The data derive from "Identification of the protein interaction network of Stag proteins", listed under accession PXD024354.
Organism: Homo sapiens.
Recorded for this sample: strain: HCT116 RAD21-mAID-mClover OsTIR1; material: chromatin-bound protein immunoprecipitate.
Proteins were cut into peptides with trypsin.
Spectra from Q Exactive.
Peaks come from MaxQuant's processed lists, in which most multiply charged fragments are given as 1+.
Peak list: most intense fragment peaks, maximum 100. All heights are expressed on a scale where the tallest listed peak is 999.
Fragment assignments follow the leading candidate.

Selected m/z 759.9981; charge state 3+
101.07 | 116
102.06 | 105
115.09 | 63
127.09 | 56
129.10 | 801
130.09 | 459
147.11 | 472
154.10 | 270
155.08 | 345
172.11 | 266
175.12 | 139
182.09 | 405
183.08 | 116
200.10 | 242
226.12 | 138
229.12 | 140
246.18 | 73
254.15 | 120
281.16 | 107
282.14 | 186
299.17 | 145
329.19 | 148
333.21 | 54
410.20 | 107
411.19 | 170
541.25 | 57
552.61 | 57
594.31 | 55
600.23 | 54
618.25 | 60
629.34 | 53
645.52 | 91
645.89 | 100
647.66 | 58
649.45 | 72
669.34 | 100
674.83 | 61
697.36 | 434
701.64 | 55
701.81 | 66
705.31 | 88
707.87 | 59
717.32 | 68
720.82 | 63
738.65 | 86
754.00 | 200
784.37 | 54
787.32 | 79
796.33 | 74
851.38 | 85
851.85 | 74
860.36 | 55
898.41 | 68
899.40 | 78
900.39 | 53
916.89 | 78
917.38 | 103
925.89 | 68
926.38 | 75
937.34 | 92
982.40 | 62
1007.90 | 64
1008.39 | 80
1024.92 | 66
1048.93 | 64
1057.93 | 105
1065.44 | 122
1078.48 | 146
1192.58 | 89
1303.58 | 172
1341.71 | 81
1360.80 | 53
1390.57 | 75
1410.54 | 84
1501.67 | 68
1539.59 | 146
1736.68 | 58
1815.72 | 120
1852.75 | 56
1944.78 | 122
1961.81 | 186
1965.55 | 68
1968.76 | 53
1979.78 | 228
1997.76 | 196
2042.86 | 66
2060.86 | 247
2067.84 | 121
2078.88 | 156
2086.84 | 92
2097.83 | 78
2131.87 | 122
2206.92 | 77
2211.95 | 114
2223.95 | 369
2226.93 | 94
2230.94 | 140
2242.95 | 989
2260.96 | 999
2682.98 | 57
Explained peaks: 101.07 is a1; 102.06 is imm E; 129.10 is y1-H2O; 130.09 is y1-NH3; 147.11 is y1; 172.11 is a2; 182.09 is b2-H2O; 183.08 is b2-NH3; 200.10 is b2; 246.18 is y2; 281.16 is b3-H2O; 282.14 is b3-NH3; 299.17 is b3; 333.21 is y3; 410.20 is b4-H2O; 411.19 is b4-NH3; 541.25 is b5-H2O; 594.31 is y6; 669.34 is b6-H2O; 717.32 is y19^3; 754.00 is prec-H2O^3; 784.37 is b7-NH3; 787.32 is y14-H2O^2; 796.33 is y14^2; 851.38 is y15-H2O^2; 851.85 is y15-NH3^2; 860.36 is y15^2; 916.89 is y16-H2O^2; 917.38 is y16-NH3^2; 925.89 is y16^2; 937.34 is b8-NH3; 1007.90 is b18-H2O^2; 1008.39 is b18-NH3^2; 1057.93 is b19-NH3^2; 1065.44 is b9-NH3; 1410.54 is b12-NH3; 1539.59 is b13-NH3; 1961.81 is y17-H2O; 2060.86 is y18-H2O; 2078.88 is y18; 2131.87 is b19
Call: QAVEMKNDKSEEEQSSSSVK + a calcium ion in place of two protons (+37.947 Da) (site open)
Probability correct: 0.40
Competing matches: none of these (confidence 0.60)
Precursor neutral mass: 2276.972 Da